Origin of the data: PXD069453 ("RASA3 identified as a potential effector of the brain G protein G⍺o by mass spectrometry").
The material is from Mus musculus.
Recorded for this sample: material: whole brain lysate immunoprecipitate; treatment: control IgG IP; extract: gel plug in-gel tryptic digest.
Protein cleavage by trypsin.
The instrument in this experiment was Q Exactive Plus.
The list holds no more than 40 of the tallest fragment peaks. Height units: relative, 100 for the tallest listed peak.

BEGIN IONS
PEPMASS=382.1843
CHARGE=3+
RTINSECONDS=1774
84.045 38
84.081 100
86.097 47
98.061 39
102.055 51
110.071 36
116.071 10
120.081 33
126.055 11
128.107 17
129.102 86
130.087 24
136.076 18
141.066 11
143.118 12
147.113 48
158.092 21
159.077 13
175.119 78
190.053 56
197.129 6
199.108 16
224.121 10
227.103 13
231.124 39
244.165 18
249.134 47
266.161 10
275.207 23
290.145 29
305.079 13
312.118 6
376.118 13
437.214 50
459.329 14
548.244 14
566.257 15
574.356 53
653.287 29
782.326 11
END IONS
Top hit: KHPESEFDR
Assignment confidence: 99%
Alternatives: none
Modified residues: none
Formula: C49H73N15O17
Monoisotopic mass: 1143.5309 Da
Mass error: +0.2 ppm
Share of listed intensity explained: 48%
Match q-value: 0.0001
Species: Mus musculus
Measured neutral mass: 1143.531 Da
Residues whose order the peaks leave open: K1-H2
What each peak is:
* 84.081 = imm. K-NH3
* 175.119 = y1
* 102.055 = imm. E
* 437.214 = y3
* 249.134 = b2-NH3
* 84.045 = imm. E-H2O
* 110.071 = imm. H
* 120.081 = imm. F
* 653.287 = y5
* 290.145 = y2
* 158.092 = y1-NH3
* 566.257 = y4
* 548.244 = y4-H2O
* 782.326 = y6
* 266.161 = b2